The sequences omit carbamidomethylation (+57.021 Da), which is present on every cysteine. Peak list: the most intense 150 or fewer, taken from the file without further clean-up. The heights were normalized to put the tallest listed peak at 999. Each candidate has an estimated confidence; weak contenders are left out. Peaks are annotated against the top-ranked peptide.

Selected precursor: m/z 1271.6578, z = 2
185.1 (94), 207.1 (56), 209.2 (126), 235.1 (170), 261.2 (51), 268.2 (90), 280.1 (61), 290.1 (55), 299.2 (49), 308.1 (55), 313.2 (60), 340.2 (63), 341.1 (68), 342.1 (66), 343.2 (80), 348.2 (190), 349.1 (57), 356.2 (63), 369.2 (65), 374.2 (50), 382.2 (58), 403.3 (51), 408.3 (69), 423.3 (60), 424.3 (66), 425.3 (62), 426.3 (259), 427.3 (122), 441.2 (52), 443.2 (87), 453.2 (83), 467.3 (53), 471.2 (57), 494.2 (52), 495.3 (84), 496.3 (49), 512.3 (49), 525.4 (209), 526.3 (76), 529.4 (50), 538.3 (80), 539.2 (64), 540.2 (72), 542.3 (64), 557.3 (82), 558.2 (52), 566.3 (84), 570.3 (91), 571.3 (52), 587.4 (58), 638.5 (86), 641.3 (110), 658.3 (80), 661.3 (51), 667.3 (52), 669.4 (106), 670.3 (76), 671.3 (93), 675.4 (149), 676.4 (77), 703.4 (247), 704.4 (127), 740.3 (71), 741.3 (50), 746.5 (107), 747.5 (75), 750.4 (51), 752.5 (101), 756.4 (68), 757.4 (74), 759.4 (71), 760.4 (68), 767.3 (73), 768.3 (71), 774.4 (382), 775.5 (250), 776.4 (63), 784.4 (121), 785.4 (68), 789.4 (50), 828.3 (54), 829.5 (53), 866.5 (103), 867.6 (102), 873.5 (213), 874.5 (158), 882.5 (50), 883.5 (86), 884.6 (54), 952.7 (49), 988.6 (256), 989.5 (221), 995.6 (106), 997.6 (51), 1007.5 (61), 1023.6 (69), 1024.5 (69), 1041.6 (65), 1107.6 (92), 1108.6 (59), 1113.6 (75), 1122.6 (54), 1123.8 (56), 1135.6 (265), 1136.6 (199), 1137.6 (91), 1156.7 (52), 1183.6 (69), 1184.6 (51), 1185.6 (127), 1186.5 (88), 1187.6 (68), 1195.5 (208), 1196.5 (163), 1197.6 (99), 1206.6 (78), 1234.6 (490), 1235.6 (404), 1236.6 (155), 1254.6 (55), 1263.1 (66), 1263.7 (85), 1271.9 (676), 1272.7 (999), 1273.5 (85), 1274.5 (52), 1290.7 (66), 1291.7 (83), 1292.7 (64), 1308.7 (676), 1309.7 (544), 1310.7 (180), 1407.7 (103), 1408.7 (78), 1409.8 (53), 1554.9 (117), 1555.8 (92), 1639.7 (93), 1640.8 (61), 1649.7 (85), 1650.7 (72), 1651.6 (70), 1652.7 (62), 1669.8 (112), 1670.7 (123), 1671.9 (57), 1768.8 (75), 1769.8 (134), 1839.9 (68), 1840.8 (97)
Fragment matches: 268.2 y2+, 369.2 y3+, 426.3 y4+, 525.4 y5+, 638.5 y6+, 752.5 y7+, 866.5 y8+, 995.6 y9+, 1308.7 y12+, 1407.7 y13+, 1554.9 y14+, 1669.8 y15+, 1768.8 y16+, 1839.9 y17+, 235.1 b2+, 348.2 b3+, 495.3 b4+, 566.3 b5+, 703.4 b6+, 774.4 b7+, 873.5 b8+, 988.6 b9+, 1135.6 b10+, 1234.6 b11+, 408.3 y4-H2O+, 1290.7 y12-H2O+, 1291.7 y12-NH3+, 756.4 b7-H2O+, 207.1 a2+, 467.3 a4+, 538.3 a5+, 675.4 a6+, 746.5 a7+, 1107.6 a10+ or y10-NH3+, 526.3 y5+ isotope, 775.5 b7+ isotope, 1136.6 b10+ isotope, 1235.6 b11+ isotope, 1292.7 y12-NH3+ isotope, 1309.7 y12+ isotope, 1408.7 y13+ isotope, 1555.8 y14+ isotope, 1670.7 y15+ isotope
Interpretation: AYLFAHAVDFVPSEENNLVGTLK[Label:13C(6)15N(2)]
Probability correct: 99%
Elemental formula: C111[13C]6H176N26[15N]2O35 | Theoretical neutral mass: 2541.2995 Da | Precursor mass error: +0.6 ppm | Intensity explained: 43% | Protein match: Pre-rRNA-processing protein TSR1 homolog (TSR1, Q2NL82) | Species: Homo sapiens | Observed mass: 2541.301 Da | Residues the ladder does not order: A1-Y2, P12-E14, L22-K23

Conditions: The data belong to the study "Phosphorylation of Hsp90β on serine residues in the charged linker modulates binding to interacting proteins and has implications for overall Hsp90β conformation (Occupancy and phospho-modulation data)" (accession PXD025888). Derived from Homo sapiens. Instrument = Orbitrap Fusion. Expect fragment mass errors of up to 0.5 m/z.